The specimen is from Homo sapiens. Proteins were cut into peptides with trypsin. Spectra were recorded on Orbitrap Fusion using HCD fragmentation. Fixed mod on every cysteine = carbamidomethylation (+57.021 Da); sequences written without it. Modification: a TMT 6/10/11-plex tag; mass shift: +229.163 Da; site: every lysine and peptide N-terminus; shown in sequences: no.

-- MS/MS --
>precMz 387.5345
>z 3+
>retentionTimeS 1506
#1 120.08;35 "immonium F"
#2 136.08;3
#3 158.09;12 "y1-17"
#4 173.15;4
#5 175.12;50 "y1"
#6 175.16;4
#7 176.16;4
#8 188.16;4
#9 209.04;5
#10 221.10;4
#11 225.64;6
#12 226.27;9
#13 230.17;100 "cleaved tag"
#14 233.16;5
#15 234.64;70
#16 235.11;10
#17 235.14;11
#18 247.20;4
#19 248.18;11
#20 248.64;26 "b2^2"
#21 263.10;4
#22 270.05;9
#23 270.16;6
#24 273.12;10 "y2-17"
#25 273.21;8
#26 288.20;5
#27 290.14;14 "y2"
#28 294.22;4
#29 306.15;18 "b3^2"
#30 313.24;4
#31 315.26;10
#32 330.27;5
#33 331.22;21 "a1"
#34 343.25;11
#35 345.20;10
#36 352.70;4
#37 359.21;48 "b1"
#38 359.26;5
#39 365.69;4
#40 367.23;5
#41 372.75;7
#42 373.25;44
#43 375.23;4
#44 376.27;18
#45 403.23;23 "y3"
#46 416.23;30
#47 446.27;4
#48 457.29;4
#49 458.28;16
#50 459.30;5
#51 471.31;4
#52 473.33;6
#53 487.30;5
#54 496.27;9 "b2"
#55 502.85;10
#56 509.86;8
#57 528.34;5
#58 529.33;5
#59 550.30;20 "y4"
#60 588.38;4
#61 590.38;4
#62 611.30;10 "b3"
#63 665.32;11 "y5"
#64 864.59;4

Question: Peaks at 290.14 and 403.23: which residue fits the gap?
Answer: That is a gap of 113.09, so it matches leucine or isoleucine (L/I) (residue mass 113.08).

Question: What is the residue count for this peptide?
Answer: Number of residues: 7.

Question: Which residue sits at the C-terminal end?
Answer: Residue: arginine (R).

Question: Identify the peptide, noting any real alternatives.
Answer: EHDFLDR (confidence 99%)

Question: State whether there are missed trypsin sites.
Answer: Zero.

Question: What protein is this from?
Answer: Rho GTPase-activating protein 7 (DLC1, Q96QB1), residues 487 to 493.

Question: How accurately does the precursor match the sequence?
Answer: The mass error is -0.7 ppm, as the calculated m/z is 387.5348.